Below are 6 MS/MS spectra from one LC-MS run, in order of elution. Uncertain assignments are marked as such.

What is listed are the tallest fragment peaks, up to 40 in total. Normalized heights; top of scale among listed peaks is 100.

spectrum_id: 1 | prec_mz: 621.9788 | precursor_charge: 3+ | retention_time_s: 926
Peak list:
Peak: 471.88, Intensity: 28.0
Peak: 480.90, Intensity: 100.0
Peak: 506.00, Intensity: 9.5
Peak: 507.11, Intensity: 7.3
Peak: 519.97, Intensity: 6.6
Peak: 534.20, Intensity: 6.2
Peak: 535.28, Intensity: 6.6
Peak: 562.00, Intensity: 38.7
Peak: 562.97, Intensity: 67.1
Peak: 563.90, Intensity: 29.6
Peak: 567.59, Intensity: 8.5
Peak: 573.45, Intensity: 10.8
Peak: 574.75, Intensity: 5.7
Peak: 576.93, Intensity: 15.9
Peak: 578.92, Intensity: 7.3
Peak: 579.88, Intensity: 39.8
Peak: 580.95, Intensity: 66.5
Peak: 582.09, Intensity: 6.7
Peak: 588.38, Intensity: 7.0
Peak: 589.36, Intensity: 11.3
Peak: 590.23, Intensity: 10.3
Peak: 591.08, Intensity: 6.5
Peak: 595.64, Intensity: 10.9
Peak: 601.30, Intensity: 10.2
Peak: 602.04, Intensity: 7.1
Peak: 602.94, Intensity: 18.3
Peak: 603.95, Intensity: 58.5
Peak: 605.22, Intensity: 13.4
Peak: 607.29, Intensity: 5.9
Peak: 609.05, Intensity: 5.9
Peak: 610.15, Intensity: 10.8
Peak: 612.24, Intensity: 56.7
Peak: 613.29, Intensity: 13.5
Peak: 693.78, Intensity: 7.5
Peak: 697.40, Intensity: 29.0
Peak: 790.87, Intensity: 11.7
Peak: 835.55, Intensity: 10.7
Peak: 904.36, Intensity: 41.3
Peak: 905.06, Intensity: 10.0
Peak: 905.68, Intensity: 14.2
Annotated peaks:
y8²⁺ 480.90
y10²⁺ 602.94
y15²⁺ 835.55
b9 904.36
b16³⁺ 573.45
y8-H2O²⁺ 471.88
b15²⁺ or y14-H2O²⁺ 790.87
Match: HGAHGSLEDPKNVTHHK
Posterior probability: 90%
Mods: none
Precursor mass error: +0.5 ppm
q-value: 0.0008
Order not fixed by the main ion series: H1-G2, A3-L7, E8-D9, P10-H16

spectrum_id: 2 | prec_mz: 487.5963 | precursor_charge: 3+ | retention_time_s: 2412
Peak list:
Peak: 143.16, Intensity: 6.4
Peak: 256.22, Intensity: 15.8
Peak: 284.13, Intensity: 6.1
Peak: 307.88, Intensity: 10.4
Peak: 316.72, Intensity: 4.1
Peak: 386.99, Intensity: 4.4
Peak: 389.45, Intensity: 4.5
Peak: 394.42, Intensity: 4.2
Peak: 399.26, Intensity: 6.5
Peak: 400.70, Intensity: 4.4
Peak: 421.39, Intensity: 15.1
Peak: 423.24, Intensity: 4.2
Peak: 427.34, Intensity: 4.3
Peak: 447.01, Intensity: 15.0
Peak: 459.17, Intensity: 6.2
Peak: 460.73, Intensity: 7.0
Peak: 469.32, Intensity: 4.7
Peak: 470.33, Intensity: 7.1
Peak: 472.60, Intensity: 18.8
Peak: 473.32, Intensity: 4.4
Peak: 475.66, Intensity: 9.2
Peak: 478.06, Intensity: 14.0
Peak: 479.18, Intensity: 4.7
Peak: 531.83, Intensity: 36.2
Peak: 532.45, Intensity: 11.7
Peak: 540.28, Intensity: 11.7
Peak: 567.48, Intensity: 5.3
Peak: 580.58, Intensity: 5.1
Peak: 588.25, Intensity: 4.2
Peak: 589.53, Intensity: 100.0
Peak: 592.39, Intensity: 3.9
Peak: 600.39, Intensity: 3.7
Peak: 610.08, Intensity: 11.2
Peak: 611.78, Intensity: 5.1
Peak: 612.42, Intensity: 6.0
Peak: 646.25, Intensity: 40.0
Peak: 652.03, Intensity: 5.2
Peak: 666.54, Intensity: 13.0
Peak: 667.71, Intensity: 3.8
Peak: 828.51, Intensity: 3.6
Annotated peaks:
y9²⁺ 475.66
y10²⁺ 531.83
y11²⁺ 588.25
b4 399.26
b8²⁺ 394.42
y4-H2O 470.33
Match: VDALLAFGEGLAER
Posterior probability: 60%
Runners-up: EPVFDAKGIETVR 5%; none of these 35%
The fragments do not clearly separate these candidates.

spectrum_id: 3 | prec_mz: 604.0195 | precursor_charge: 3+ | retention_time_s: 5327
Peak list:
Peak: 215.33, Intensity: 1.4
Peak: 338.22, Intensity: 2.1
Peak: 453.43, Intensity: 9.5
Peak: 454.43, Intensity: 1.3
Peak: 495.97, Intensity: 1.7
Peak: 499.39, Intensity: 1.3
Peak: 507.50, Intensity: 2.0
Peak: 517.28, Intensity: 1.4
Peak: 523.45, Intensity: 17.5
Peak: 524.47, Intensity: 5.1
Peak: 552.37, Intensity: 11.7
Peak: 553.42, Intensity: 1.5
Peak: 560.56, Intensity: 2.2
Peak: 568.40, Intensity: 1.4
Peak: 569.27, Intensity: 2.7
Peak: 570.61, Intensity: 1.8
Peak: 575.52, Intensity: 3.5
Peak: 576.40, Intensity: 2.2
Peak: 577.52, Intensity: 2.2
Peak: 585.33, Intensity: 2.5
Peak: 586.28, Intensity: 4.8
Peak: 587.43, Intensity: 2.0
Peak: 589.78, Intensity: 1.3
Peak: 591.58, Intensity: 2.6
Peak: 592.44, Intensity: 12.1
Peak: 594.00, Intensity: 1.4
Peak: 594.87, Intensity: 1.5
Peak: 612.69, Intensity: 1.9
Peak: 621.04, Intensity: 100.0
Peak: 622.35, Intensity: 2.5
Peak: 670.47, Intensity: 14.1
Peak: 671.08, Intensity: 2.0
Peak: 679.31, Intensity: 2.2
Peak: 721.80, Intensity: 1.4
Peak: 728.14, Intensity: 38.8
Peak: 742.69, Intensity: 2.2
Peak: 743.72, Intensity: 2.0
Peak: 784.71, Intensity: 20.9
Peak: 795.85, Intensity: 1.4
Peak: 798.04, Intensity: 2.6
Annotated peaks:
y8²⁺ 507.50
y10²⁺ 592.44
y11²⁺ 621.04
y12²⁺ 670.47
y13²⁺ 728.14
y14²⁺ 784.71
y14³⁺ 523.45
b3-H2O 338.22
b4-H2O 453.43
b5-H2O 552.37
b4-H2O+i 454.43
b5-H2O+i 553.42
Match: EIIDVGGIQNLIELRK
Posterior probability: 90%
Mods: none
Precursor mass error: +0.4 ppm
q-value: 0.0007
Order not fixed by the main ion series: E1-I2, G7-I8, Q9-K16

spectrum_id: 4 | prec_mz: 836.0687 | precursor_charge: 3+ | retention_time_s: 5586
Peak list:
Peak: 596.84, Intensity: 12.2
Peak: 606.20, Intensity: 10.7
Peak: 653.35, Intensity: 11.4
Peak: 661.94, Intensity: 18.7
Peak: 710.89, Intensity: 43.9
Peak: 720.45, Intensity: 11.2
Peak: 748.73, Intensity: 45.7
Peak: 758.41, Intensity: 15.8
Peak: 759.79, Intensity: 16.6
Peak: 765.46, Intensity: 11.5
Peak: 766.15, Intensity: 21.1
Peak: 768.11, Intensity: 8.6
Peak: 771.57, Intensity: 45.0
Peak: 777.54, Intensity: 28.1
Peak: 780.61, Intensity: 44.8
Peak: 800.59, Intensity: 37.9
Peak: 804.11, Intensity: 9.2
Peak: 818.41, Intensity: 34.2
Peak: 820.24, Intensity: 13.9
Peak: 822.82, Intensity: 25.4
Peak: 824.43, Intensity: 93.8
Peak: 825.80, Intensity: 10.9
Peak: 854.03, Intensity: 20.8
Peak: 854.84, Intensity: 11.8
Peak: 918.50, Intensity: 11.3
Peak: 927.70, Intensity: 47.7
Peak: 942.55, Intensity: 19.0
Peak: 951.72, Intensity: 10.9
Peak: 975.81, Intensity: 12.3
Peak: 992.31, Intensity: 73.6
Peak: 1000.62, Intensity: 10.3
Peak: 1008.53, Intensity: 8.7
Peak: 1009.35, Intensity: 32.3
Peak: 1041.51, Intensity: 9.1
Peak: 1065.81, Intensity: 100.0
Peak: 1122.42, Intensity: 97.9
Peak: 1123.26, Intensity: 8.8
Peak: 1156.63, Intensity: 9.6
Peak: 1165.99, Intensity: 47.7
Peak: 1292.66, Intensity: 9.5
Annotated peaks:
y6 653.35
y7 800.59
b8 918.50
b13²⁺ 768.11
b14²⁺ 818.41
b15²⁺ 854.03
b16²⁺ 927.70
b17²⁺ 992.31
b17³⁺ 661.94
b18³⁺ 710.89
b20²⁺ 1165.99
b20-H2O²⁺ 1156.63
b19³⁺ or y20³⁺ 748.73
b18²⁺ or y19²⁺ 1065.81
y20²⁺ or b19²⁺ 1122.42
Match: M[Oxidation]DLTAKELTEEKETAFEFLSSA
Posterior probability: 90%
Mods: oxidation on M1
Precursor mass error: +0.4 ppm
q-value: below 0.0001
Order not fixed by the main ion series: M1-L8, T9-E13, L19-S20, S21-A22

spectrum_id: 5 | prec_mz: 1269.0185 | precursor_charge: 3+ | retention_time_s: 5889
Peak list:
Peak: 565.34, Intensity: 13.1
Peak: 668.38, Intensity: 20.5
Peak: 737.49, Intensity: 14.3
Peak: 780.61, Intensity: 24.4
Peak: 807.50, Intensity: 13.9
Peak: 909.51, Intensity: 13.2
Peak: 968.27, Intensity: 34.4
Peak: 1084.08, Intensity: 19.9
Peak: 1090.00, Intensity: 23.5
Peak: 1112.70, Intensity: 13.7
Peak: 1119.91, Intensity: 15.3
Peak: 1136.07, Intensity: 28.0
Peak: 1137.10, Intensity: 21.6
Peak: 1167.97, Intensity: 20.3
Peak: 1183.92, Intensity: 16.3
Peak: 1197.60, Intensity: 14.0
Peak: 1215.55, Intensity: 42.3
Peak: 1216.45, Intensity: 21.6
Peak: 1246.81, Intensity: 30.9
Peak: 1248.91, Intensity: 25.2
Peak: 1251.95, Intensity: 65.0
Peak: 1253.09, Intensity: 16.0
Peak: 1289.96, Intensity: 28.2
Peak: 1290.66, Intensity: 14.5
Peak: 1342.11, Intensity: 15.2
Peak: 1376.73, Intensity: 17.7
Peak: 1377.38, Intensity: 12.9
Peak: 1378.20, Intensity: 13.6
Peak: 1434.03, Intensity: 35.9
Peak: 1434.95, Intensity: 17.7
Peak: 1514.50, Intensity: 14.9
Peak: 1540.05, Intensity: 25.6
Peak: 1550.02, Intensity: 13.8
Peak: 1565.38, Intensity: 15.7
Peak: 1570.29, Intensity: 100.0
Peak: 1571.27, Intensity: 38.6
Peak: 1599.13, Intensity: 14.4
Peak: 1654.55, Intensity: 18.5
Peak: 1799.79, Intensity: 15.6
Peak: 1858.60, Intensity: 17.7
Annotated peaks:
y8 780.61
y15 1434.03
y25²⁺ 1215.55
y33²⁺ 1565.38
b14 1289.96
b15 1376.73
b33²⁺ 1570.29
y13-NH3 1248.91
y28-H2O²⁺ 1342.11
y15+i 1434.95
Match: LPPGVDPAAVTSALSPEGVLSIQATPASAQAQLPSPPAAK
Posterior probability: 60%
Runners-up: none of these 40%

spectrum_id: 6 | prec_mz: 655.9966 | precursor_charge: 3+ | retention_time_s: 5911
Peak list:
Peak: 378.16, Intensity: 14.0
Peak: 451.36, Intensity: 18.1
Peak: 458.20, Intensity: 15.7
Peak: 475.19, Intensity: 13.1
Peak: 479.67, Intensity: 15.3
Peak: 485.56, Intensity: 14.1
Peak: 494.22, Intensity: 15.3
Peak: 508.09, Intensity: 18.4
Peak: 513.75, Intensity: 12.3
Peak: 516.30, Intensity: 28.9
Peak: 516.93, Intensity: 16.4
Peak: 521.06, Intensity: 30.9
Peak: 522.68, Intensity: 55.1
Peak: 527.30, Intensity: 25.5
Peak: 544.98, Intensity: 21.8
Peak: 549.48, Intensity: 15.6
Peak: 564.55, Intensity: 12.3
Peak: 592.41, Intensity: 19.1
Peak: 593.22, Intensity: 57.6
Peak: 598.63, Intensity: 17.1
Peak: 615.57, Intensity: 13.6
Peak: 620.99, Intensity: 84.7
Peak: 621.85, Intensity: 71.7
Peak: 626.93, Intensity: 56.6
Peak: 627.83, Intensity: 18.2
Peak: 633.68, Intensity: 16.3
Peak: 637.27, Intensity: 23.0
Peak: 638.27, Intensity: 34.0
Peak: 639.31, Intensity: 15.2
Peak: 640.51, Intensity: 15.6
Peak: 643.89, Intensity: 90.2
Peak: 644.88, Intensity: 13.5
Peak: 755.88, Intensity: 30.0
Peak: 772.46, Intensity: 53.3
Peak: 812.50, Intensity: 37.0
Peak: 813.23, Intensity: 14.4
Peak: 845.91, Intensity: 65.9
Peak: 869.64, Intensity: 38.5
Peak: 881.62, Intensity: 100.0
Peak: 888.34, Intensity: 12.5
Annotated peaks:
y5 592.41
y9²⁺ 508.09
y14²⁺ 772.46
y15²⁺ 845.91
y15³⁺ 564.55
y16²⁺ 881.62
y17³⁺ 637.27
b10-H2O²⁺ 549.48
Match: GFAFDIPGFYDSGFLKGK
Posterior probability: 90%
Mods: none
Precursor mass error: +0.4 ppm
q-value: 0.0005
Order not fixed by the main ion series: D5-F9, Y10-G13, F14-K18

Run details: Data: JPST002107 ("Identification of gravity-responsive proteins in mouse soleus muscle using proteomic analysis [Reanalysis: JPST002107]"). Source organism: Mus musculus. Experimental condition: strain: C57BL/6J; material: soleus muscle; treatment: hypergravity. Proteolytic enzyme: trypsin. Instrument | LTQ Orbitrap Elite. Fragment m/z values are accurate only to about 0.5.